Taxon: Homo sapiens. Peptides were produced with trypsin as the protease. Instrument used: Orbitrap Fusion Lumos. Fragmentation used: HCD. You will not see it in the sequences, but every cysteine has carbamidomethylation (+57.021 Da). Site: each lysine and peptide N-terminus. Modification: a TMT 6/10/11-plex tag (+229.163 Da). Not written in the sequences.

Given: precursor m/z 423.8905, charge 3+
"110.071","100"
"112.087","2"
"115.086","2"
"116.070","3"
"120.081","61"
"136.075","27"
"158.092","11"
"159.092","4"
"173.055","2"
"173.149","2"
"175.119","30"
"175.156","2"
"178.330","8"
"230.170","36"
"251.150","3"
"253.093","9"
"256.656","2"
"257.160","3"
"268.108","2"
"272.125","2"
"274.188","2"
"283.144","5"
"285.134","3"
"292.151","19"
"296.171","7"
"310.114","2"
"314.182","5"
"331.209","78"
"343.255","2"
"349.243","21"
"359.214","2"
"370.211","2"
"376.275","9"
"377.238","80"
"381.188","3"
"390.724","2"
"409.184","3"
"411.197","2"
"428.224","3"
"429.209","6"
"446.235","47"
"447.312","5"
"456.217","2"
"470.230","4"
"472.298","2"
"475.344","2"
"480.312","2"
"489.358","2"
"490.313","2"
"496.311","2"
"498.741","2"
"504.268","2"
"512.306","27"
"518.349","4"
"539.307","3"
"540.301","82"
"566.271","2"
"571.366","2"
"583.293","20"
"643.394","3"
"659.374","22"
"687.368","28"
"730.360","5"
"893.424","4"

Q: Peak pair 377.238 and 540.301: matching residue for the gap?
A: They sit 163.063 apart, and that matches tyrosine (Y) (residue mass 163.063).

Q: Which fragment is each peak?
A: y1 at 175.12, y2 at 274.19, y3 at 331.21, y4 at 446.24, y5 at 583.29, y5(2+) at 292.15, y6 at 730.36, y7 at 893.42, b1 at 377.24, b2 at 540.30, b3 at 687.37, b5(2+) at 470.23, b6(2+) at 498.74, y1-NH3 at 158.09, y2-NH3 at 257.16, y3-NH3 at 314.18, y4-H2O at 428.22, y4-NH3 at 429.21, y5-NH3 at 566.27, y5-H2O(2+) at 283.14, a1 at 349.24, a2 at 512.31, a3 at 659.37, int DG at 173.06, int HD at 253.09, int DGV at 272.13, int FH at 285.13, int HDG at 310.11, int HDGV at 409.18, immonium H at 110.07, immonium R-NH3 at 112.09, immonium F at 120.08, immonium Y at 136.08, tag ion at 230.17

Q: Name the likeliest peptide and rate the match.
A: FYFHDGVR, 0.99

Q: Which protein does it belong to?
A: Importin-5 (IPO5, O00410), residues 713 to 720.

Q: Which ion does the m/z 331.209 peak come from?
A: The ion y3 accounts for m/z 331.209: the last 3 residues (GVR), charge 1+.